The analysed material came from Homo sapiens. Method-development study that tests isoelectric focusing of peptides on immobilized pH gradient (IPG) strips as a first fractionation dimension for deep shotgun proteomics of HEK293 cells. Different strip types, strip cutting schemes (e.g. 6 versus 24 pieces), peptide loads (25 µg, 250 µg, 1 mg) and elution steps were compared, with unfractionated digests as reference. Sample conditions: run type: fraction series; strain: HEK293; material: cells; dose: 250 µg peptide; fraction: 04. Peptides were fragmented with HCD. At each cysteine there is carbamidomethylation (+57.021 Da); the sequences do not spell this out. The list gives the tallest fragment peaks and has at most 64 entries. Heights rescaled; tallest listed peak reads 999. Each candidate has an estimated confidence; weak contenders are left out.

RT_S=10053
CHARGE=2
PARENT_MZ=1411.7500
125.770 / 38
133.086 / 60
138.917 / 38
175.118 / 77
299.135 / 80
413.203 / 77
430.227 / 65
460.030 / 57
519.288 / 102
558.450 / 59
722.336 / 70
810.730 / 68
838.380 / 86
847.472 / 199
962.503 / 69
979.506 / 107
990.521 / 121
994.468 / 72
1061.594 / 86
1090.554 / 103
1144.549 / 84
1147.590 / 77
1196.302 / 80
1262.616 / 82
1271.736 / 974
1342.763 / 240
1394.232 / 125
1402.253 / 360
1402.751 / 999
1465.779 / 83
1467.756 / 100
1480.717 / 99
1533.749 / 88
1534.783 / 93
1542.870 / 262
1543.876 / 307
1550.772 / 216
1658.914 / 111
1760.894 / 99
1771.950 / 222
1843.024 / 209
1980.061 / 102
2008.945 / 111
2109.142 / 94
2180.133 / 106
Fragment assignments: 175.118 is y1 | 519.288 is y5 | 847.472 is y8 | 1061.594 is y10 | 1271.736 is y12 | 1342.763 is y13 | 1542.870 is y15 | 1771.950 is y17 | 1843.024 is y18 | 1980.061 is y19 | 990.521 is y19 2+ | 2180.133 is y21 | 1090.554 is y21 2+ | 430.227 is b4 | 979.506 is b9 | 1550.772 is b15 | 1760.894 is b17 | 299.135 is b3-H2O | 413.203 is b4-NH3 | 962.503 is b9-NH3 | 1147.590 is b11-NH3 | 1262.616 is b12-NH3 | 1533.749 is b15-NH3 | 1402.253 is prec-H2O 2+ | 1402.751 is prec-NH3 2+ | 1543.876 is y15 M+1
Putative peptide: QSTLVIAEHANDSLAPITLNTITAATR selected as M+1 (90%)
Modifications: none
Formula: C121H205N35O42
Calculated mass: 2820.4981 Da
Matched intensity: 78%
Backbone bonds with an ion: 12 of 26
Protein: Electron transfer flavoprotein subunit alpha, mitochondrial (ETFA, P13804)
Protein positions: 20-46
Organism: Homo sapiens
Stretches of unproven order: Q1-L4, V5-I6, A7-E8, N11-D12, S13-L14, P16-I17, T18-L19, N20-I22, T23-T26